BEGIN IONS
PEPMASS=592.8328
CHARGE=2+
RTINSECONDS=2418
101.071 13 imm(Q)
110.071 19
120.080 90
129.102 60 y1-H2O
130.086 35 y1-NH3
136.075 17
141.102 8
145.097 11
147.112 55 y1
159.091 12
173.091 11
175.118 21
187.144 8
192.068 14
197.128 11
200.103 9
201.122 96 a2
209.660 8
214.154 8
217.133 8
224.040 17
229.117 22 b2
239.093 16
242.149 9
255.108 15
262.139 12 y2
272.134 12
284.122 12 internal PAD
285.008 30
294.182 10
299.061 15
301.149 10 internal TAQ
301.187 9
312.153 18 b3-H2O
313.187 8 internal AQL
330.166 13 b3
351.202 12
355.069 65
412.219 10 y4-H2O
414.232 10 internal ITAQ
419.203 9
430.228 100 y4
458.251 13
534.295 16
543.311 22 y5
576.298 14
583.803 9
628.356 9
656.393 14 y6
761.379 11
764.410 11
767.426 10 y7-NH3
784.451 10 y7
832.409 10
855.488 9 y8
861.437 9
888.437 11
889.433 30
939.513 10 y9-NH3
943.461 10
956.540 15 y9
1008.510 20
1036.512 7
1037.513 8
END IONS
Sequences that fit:
1. DITAQLLPADK (0.90)
Precursor mass error: +5.2 ppm
Backbone bonds with an ion: 8 of 10
Observed mass: 1183.651 Da

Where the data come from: Peptides were generated by digestion with trypsin. Spectra from Q Exactive HF.